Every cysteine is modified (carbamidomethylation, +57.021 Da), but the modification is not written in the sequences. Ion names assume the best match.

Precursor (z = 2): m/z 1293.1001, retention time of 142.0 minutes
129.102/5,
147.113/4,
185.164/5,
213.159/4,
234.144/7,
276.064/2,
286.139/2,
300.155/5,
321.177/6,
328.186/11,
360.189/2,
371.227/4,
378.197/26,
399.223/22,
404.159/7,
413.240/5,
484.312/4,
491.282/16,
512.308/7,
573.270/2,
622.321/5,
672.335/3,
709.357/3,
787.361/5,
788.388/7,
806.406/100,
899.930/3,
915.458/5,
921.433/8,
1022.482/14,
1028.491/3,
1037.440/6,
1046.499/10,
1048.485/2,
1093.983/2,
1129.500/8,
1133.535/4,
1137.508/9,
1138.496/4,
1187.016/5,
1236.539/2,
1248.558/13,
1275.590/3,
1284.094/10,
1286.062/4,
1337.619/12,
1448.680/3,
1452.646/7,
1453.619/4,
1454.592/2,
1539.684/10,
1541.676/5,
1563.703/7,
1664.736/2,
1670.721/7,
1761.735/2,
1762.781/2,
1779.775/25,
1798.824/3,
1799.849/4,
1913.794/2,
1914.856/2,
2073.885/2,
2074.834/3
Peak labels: 129.102 = y1-H2O; 147.113 = y1; 185.164 = a2; 213.159 = b2; 234.144 = y2; 276.064 = CD internal; 286.139 = VDA internal; 300.155 = DAI internal; 321.177 = y3; 328.186 = b3; 360.189 = y4-H2O; 371.227 = a4; 378.197 = y4; 399.223 = b4; 404.159 = CDK internal; 484.312 = a5; 491.282 = y5; 512.308 = b5; 573.270 = PSMLGS internal; 622.321 = y6; 672.335 = b6; 709.357 = y7; 787.361 = b7; 788.388 = y8-H2O; 806.406 = y8; 915.458 = b8; 921.433 = y9; 1022.482 = y10; 1028.491 = b9-H2O; 1037.440 = y19++; 1046.499 = b9; 1093.983 = y20++; 1129.500 = y21++; 1133.535 = b10; 1137.508 = y11; 1187.016 = y22++; 1236.539 = y23++; 1248.558 = b11; 1284.094 = p-H2O++; 1337.619 = y13; 1448.680 = b13; 1452.646 = y14; 1539.684 = y15; 1563.703 = b14; 1664.736 = b15; 1670.721 = y16; 1779.775 = b16; 1798.824 = y17; 2073.885 = y19
Best match: LVDAICDKMSDSLDTDPSMLGSSK, probability 99%
Formula: C105H177N27O42S3 | Monoisotopic mass: 2584.1707 Da | Precursor error: +5.8 ppm | Explained intensity: 90% | Backbone bonds with an ion: 22 of 23 | Source protein: Ras-related protein Rab-3B (RAB3B, P20337) | Residues: 179-202

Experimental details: The sample was taken from Homo sapiens. Recorded for this sample: material: prostate tissue (FFPE radical prostatectomy); extract: whole cell protein extract, SAX fractionated; method: Super-SILAC spike-in reference, Q Exactive. Proteins were subjected to digestion with trypsin. Fragmentation type: HCD.